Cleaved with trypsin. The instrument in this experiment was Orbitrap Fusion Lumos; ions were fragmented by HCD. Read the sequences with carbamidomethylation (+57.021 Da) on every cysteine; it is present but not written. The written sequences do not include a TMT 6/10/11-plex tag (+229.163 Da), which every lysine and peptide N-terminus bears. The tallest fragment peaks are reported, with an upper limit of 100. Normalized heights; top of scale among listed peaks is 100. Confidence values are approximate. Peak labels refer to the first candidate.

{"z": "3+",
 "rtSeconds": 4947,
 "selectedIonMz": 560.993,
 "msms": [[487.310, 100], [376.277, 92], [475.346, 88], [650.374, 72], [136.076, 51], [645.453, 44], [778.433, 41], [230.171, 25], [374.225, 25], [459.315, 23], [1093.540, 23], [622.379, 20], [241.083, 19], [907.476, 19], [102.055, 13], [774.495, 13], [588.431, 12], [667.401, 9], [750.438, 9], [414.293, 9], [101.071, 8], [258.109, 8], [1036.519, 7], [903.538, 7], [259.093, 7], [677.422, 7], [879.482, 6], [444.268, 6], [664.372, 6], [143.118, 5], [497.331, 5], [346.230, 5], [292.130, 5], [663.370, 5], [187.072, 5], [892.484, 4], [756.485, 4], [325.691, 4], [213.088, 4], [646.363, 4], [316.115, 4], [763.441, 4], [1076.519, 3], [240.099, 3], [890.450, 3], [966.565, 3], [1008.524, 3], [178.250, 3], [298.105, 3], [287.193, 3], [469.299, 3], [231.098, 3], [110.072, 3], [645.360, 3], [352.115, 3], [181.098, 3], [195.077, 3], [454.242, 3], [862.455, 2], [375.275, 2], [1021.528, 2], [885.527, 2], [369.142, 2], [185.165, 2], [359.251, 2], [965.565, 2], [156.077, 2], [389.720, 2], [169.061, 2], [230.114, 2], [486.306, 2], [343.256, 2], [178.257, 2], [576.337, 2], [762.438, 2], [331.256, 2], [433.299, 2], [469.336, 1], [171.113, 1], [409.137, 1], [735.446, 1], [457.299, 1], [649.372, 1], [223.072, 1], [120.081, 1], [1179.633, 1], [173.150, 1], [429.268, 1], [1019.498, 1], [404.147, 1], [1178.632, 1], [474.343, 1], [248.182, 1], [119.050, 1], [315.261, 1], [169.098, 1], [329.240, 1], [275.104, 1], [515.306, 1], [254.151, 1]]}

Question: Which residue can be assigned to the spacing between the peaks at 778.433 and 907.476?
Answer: A residue mass of 129.043, that of glutamate (E), matches the observed gap of 129.043.

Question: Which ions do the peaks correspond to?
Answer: 376.28 is y1 +K | 475.35 is y2 +V | 588.43 is y3 +L | 645.45 is y4 +G | 774.50 is y5 +E | 903.54 is y6 +E | 287.19 is b1 +G | 374.23 is b2 +S | 487.31 is b3 +L | 650.37 is b4 +Y | 778.43 is b5 +Q | 907.48 is b6 +E | 1036.52 is b7 +E | 1093.54 is b8 +G | 359.25 is y1-NH3 | 756.49 is y5-H2O | 885.53 is y6-H2O | 469.30 is b3-H2O | 890.45 is b6-NH3 | 1019.50 is b7-NH3 | 1076.52 is b8-NH3 | 346.23 is a2 | 459.32 is a3 | 622.38 is a4 | 750.44 is a5 | 879.48 is a6 | 1008.52 is a7 | 143.12 is internal-GL-CO | 169.06 is internal-EG-H2O | 171.11 is internal-GL | 187.07 is internal-EG | 230.11 is internal-QE-CO | 231.10 is internal-EE-CO | 240.10 is internal-QE-H2O | 241.08 is internal-EE-H2O | 258.11 is internal-QE | 259.09 is internal-EE | 292.13 is internal-YQ | 298.11 is internal-EEG-H2O | 316.12 is internal-EEG | 101.07 is immonium Q | 102.06 is immonium E | 136.08 is immonium Y | 230.17 is cleaved tag

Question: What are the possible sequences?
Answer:
#1 GSLYQEEGLVK	secure, 99%